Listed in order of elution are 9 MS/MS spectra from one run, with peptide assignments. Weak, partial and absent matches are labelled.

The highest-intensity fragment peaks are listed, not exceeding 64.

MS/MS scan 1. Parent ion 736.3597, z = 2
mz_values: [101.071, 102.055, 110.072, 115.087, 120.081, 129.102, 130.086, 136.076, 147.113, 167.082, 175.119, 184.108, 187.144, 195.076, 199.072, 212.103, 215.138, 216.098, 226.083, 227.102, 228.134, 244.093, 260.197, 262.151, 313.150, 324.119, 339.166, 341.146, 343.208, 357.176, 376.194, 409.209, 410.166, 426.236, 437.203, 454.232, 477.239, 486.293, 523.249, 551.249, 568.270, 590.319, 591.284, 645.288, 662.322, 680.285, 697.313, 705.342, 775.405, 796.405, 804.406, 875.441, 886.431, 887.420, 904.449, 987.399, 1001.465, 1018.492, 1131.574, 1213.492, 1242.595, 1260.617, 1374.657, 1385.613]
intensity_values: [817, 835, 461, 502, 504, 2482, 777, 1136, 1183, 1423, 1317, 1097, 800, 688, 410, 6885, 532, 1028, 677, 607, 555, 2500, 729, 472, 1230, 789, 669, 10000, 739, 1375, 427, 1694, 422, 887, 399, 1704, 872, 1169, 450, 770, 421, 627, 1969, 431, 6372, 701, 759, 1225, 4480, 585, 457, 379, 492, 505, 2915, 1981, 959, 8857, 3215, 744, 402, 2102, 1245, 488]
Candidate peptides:
  PNEINEIANTNSR	firm
Formula: C59H98N20O24
Precursor error: -1.0 ppm
Matched intensity: 74%
Termini: one end was not made by the enzyme
Peak annotations:
* 175.119 = y1
* 262.151 = y2
* 376.194 = y3
* 477.239 = y4
* 591.284 = y5
* 662.322 = y6
* 775.405 = y7
* 904.449 = y8
* 1018.492 = y9
* 1131.574 = y10
* 1260.617 = y11
* 1374.657 = y12
* 212.103 = b2
* 341.146 = b3
* 454.232 = b4
* 568.270 = b5
* 697.313 = b6
* 886.431 = y8-H2O
* 887.420 = y8-NH3
* 1001.465 = y9-NH3
* 195.076 = b2-NH3
* 324.119 = b3-NH3
* 437.203 = b4-NH3
* 551.249 = b5-NH3
* 680.285 = b6-NH3
* 184.108 = a2
* 313.150 = a3
* 426.236 = a4
* 216.098 = int. NT
* 226.083 = int. NE-H2O
* 228.134 = int. IN
* 244.093 = int. NE
* 339.166 = int. NEI-H2O
* 357.176 = int. NEI
* 102.055 = E immonium

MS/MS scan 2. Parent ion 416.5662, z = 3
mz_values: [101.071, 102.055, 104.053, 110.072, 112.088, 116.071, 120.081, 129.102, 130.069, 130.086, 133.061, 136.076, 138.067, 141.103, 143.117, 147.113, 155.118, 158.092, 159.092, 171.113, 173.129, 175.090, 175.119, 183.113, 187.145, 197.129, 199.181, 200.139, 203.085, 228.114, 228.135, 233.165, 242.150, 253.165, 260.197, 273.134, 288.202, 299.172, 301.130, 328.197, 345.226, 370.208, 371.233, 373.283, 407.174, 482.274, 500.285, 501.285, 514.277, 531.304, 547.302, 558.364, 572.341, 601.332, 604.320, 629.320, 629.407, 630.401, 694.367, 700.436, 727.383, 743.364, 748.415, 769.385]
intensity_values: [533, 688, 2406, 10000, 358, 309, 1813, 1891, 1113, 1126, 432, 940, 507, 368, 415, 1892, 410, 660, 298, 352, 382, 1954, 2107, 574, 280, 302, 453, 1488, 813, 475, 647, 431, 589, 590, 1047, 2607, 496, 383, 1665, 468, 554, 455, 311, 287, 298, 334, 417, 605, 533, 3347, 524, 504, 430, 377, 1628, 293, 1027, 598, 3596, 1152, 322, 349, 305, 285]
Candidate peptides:
  LRETENMLIK selected as M+1	good
Formula: C53H95N15O17S
Matched intensity: 21%
Peak annotations:
* 147.113 = y1
* 260.197 = y2
* 373.283 = y3
* 187.145 = y3^2+
* 500.285 = b4
* 629.320 = b5
* 743.364 = b6
* 129.102 = y1-H2O
* 130.086 = y1-NH3
* 601.332 = y5-NH3
* 253.165 = b2-NH3
* 482.274 = b4-H2O
* 371.233 = a3
* 102.055 = E immonium
* 104.053 = M immonium
* 112.088 = R-NH3 immonium
* 501.285 = b4 M+1

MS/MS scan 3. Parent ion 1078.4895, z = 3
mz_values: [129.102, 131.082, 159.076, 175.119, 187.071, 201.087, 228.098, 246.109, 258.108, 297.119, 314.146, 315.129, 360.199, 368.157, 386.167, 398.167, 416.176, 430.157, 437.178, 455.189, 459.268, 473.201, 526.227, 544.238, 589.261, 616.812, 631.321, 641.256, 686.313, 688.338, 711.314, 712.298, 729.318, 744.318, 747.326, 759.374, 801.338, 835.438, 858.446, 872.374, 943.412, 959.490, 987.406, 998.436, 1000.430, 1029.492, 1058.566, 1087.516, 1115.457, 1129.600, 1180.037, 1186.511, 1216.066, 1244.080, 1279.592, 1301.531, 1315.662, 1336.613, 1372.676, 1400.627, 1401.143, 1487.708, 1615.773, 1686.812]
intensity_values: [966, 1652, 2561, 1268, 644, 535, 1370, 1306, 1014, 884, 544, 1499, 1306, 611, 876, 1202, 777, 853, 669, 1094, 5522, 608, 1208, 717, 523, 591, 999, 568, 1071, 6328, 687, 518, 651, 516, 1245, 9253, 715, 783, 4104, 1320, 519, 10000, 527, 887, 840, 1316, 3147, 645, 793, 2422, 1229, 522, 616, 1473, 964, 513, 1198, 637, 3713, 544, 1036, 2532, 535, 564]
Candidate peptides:
  SASSTGANAGAGEDGKADAQN[Deamidated]GGEAVTVAGGDVGGAR	firm
Formula: C126H205N43O57
Precursor error: +0.1 ppm
Matched intensity: 79%
Peak annotations:
* 175.119 = y1
* 360.199 = y4
* 459.268 = y5
* 631.321 = y7
* 688.338 = y8
* 759.374 = y9
* 858.446 = y10
* 959.490 = y11
* 1058.566 = y12
* 1129.600 = y13
* 1315.662 = y15
* 1372.676 = y16
* 1487.708 = y17
* 1615.773 = y18
* 1686.812 = y19
* 1029.492 = y23^2+
* 1180.037 = y26^2+
* 1244.080 = y28^2+
* 1279.592 = y29^2+
* 1336.613 = y30^2+
* 159.076 = b2
* 246.109 = b3
* 747.326 = b9
* 228.098 = b3-H2O
* 315.129 = b4-H2O
* 416.176 = b5-H2O
* 473.201 = b6-H2O
* 544.238 = b7-H2O
* 729.318 = b9-H2O
* 801.338 = b19-NH3^2+
* 131.082 = a2
* 187.071 = int. GE
* 201.087 = int. EA
* 258.108 = int. AGE
* 314.146 = int. GANA
* 386.167 = int. ADAQ
* 430.157 = int. DAQN[Deamidated]

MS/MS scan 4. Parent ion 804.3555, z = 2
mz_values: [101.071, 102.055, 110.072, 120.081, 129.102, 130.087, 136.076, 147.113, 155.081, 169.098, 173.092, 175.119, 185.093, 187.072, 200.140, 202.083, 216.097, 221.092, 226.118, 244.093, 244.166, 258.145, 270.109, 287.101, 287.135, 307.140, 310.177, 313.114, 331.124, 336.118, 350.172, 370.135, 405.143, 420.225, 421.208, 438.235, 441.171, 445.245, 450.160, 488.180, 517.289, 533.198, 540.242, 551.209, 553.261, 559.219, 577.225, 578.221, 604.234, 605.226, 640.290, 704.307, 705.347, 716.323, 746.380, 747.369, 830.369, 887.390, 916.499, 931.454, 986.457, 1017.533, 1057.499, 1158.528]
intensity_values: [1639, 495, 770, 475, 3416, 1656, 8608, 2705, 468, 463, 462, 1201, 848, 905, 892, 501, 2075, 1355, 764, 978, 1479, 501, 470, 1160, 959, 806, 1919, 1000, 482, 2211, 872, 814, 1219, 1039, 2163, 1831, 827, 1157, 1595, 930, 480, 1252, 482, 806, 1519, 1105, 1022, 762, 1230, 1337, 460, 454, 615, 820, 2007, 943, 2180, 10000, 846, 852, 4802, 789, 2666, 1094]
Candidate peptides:
  YGN[Deamidated]NTAVGGGYDQYK	good
Formula: C70H98N18O26
Precursor error: +4.0 ppm
Matched intensity: 69%
Peak annotations:
* 147.113 = y1
* 310.177 = y2
* 438.235 = y3
* 553.261 = y4
* 716.323 = y5
* 830.369 = y7
* 887.390 = y8
* 986.457 = y9
* 1057.499 = y10
* 221.092 = b2
* 336.118 = b3
* 450.160 = b4
* 551.209 = b5
* 129.102 = y1-H2O
* 130.087 = y1-NH3
* 420.225 = y3-H2O
* 421.208 = y3-NH3
* 533.198 = b5-H2O
* 604.234 = b6-H2O
* 605.226 = b6-NH3
* 155.081 = int. TA-H2O
* 173.092 = int. TA
* 216.097 = int. NT
* 244.093 = int. DQ
* 287.101 = int. GN[Deamidated]N
* 287.135 = int. NTA
* 313.114 = int. N[Deamidated]NT-H2O
* 331.124 = int. N[Deamidated]NT
* 101.071 = Q immonium
* 136.076 = Y immonium

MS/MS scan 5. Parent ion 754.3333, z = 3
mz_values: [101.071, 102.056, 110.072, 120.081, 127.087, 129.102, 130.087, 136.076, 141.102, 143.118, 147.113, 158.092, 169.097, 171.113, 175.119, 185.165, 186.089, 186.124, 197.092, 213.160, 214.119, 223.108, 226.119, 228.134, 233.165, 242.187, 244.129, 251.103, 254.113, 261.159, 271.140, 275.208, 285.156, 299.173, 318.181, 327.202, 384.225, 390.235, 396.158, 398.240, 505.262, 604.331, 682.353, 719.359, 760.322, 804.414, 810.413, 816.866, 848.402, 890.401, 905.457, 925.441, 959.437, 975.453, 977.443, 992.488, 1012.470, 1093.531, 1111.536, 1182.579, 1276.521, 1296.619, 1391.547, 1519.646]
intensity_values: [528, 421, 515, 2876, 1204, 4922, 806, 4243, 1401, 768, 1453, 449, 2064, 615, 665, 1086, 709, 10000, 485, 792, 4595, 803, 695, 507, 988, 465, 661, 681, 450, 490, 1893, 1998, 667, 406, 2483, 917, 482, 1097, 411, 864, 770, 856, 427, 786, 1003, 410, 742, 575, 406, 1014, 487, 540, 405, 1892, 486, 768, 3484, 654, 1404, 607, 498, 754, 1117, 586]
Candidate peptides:
  NVGIFIKDDS[Phospho]DEEDVDDKK	good
Formula: C92H146N23O41P
Precursor error: -0.2 ppm
Matched intensity: 62%
Peak annotations:
* 147.113 = y1
* 275.208 = y2
* 390.235 = y3
* 505.262 = y4
* 604.331 = y5
* 719.359 = y6
* 848.402 = y7
* 977.443 = y8
* 214.119 = b2
* 271.140 = b3
* 384.225 = b4
* 129.102 = y1-H2O
* 130.087 = y1-NH3
* 244.129 = y4-H2O^2+
* 959.437 = y8-H2O
* 1276.521 = y11-H3PO4
* 1391.547 = y12-H3PO4
* 1519.646 = y13-H3PO4
* 760.322 = y13-H3PO4^2+
* 816.866 = y14-H3PO4^2+
* 890.401 = y15-H3PO4^2+
* 975.453 = y17-H3PO4^2+
* 197.092 = b2-NH3
* 254.113 = b3-NH3
* 186.124 = a2
* 143.118 = int. GI-CO
* 171.113 = int. GI
* 233.165 = int. IF-CO
* 242.187 = int. IK
* 261.159 = int. IF
* 318.181 = int. GIF
* 102.056 = E immonium
* 120.081 = F immonium

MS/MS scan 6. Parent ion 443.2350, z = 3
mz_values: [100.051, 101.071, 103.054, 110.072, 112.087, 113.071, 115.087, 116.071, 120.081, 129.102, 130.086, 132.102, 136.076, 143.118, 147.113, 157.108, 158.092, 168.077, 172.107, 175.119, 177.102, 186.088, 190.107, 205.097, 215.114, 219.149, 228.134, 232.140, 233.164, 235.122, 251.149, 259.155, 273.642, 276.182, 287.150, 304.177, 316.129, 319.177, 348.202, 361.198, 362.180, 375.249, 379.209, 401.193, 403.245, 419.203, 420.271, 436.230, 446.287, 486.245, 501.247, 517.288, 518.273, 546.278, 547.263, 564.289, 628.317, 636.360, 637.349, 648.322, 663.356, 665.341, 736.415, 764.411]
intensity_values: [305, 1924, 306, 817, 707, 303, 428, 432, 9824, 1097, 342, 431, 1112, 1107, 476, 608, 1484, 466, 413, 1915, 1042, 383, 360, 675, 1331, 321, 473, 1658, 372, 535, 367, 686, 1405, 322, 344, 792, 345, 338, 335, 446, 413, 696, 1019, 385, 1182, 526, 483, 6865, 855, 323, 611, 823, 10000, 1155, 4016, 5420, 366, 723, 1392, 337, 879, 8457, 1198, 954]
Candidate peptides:
  RFVN[Deamidated]FVQGFGR	firm
Formula: C62H90N18O15
Precursor error: -0.1 ppm
Matched intensity: 79%
Peak annotations:
* 175.119 = y1
* 232.140 = y2
* 379.209 = y3
* 190.107 = y3^2+
* 436.230 = y4
* 564.289 = y5
* 663.356 = y6
* 304.177 = b2
* 403.245 = b3
* 518.273 = b4
* 665.341 = b5
* 764.411 = b6
* 157.108 = y1-H2O
* 158.092 = y1-NH3
* 215.114 = y2-NH3
* 361.198 = y3-H2O
* 362.180 = y3-NH3
* 419.203 = y4-NH3
* 547.263 = y5-NH3
* 287.150 = b2-NH3
* 501.247 = b4-NH3
* 276.182 = a2
* 375.249 = a3
* 637.349 = a5
* 736.415 = a6
* 177.102 = int. GF-CO
* 186.088 = int. QG
* 205.097 = int. GF
* 228.134 = int. VQ
* 101.071 = Q immonium
* 112.087 = R-NH3 immonium
* 120.081 = F immonium

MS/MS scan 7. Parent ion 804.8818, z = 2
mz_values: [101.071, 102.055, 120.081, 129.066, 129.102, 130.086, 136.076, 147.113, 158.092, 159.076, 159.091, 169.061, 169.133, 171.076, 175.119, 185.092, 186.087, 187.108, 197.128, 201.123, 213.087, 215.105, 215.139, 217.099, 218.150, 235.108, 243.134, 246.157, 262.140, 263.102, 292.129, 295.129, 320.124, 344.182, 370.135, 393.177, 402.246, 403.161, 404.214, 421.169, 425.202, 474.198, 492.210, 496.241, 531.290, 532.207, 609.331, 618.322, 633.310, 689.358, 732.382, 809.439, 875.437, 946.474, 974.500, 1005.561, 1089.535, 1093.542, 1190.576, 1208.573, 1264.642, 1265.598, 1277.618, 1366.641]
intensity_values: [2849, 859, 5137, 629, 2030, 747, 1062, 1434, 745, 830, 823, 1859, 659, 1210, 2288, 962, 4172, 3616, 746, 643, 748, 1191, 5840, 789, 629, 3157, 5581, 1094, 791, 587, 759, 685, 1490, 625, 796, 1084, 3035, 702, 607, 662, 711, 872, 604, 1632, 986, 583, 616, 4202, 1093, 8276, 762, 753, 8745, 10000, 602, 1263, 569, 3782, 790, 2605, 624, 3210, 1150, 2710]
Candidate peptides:
  LETGN[Deamidated]FAWASEGVAR	good
Formula: C71H105N19O24
Precursor error: -5.6 ppm
Matched intensity: 64%
Peak annotations:
* 175.119 = y1
* 246.157 = y2
* 402.246 = y4
* 531.290 = y5
* 618.322 = y6
* 689.358 = y7
* 875.437 = y8
* 946.474 = y9
* 1093.542 = y10
* 1208.573 = y11
* 1265.598 = y12
* 1366.641 = y13
* 243.134 = b2
* 344.182 = b3
* 158.092 = y1-NH3
* 215.139 = a2
* 159.076 = int. TG
* 235.108 = int. N[Deamidated]F-CO
* 263.102 = int. N[Deamidated]F
* 320.124 = int. GN[Deamidated]F
* 474.198 = int. WASE
* 102.055 = E immonium
* 120.081 = F immonium
* 159.091 = W immonium

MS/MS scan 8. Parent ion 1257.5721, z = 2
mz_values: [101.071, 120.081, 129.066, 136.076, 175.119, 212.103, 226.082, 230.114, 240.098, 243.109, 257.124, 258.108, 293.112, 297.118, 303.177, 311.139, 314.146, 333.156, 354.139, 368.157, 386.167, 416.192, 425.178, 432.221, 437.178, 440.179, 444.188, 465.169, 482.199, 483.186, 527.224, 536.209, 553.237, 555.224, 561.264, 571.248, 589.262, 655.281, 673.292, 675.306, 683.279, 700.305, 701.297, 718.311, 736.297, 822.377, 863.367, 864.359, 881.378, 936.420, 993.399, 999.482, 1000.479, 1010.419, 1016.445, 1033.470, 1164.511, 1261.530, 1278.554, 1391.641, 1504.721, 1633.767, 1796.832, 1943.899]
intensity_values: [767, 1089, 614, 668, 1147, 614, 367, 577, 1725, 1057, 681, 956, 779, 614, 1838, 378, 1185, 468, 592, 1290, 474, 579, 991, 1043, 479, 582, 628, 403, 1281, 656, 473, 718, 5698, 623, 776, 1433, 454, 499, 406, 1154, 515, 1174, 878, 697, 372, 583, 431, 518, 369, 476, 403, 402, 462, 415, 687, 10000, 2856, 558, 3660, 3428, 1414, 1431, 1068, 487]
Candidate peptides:
  EQQNAFYEILNMPNFNEEQR	fair
Peak annotations:
* 175.119 = y1
* 303.177 = y2
* 432.221 = y3
* 561.264 = y4
* 675.306 = y5
* 822.377 = y6
* 936.420 = y7
* 1033.470 = y8
* 1164.511 = y9
* 1278.554 = y10
* 1391.641 = y11
* 1504.721 = y12
* 1633.767 = y13
* 1796.832 = y14
* 1943.899 = y15
* 258.108 = b2
* 386.167 = b3
* 571.248 = b5
* 718.311 = b6
* 881.378 = b7
* 1010.419 = b8
* 1016.445 = y8-NH3
* 1261.530 = y10-NH3
* 240.098 = b2-H2O
* 368.157 = b3-H2O
* 482.199 = b4-H2O
* 483.186 = b4-NH3
* 553.237 = b5-H2O
* 700.305 = b6-H2O
* 863.367 = b7-H2O
* 864.359 = b7-NH3
* 993.399 = b8-NH3
* 230.114 = a2
* 212.103 = int. PN
* 243.109 = int. QN
* 257.124 = int. QQ
* 293.112 = int. YE
* 311.139 = int. FY
* 314.146 = int. QNA
* 333.156 = int. NAF
* 440.179 = int. FYE
* 101.071 = Q immonium
* 120.081 = F immonium
* 136.076 = Y immonium

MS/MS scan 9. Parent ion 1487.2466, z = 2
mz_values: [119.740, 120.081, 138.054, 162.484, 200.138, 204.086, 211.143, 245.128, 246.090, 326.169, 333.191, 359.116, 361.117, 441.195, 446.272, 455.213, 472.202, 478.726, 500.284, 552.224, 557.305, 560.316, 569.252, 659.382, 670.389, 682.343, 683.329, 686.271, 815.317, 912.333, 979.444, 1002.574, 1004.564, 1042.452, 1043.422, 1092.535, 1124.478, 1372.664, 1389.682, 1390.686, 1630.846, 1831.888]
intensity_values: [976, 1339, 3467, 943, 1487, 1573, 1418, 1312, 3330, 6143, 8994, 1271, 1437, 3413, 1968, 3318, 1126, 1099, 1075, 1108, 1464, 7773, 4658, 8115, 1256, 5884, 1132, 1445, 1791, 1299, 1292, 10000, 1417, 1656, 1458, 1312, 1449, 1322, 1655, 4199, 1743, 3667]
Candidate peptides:
  NMDPLN[Deamidated]ENIVSLLQGSQDPFVVNIWK selected as M+2	good
Formula: C133H207N33O42S
Matched intensity: 70%
Peak annotations:
* 333.191 = y2
* 446.272 = y3
* 560.316 = y4
* 659.382 = y5
* 1002.574 = y8
* 1630.846 = y14
* 246.090 = b2
* 361.117 = b3
* 686.271 = b6
* 815.317 = b7
* 1042.452 = b9
* 1372.664 = y12-NH3
* 912.333 = b8-NH3
* 1124.478 = b10-NH3
* 211.143 = int. PL
* 245.128 = int. PF
* 326.169 = int. DPL
* 359.116 = int. N[Deamidated]EN
* 441.195 = int. DPLN[Deamidated]
* 455.213 = int. PLN[Deamidated]E
* 472.202 = int. LN[Deamidated]EN
* 557.305 = int. PFVVN
* 569.252 = int. PLN[Deamidated]EN
* 670.389 = int. PFVVNI
* 120.081 = F immonium

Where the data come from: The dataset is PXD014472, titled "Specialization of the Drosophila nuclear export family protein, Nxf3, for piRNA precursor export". The analysed material came from Drosophila melanogaster. The study asks how piRNA precursors from dual-strand clusters in Drosophila ovaries are exported from the nucleus, and identifies Bootlegger and Nxf3 as required factors. Nxf3 was immunoprecipitated from wild-type ovaries and its co-purifying proteins were identified by mass spectrometry. Ovaries from about 100 w1118 flies lysed in RIPA buffer, Nxf3 immunoprecipitated with an antibody on protein A/G magnetic beads, trypsin-digested on beads, analysed on a Q Exactive HF and searched with SequestHT in Proteome Discoverer 2.2. The sample: strain: w1118; material: ovary; genotype: wild type (control); time: 3-5 days old; treatment: Nxf3 immunoprecipitation; extract: anti-Nxf3 immunoprecipitate, on-bead trypsin digest. The protease used was trypsin. Peptides were fragmented with HCD and the spectra were recorded on Q Exactive HF.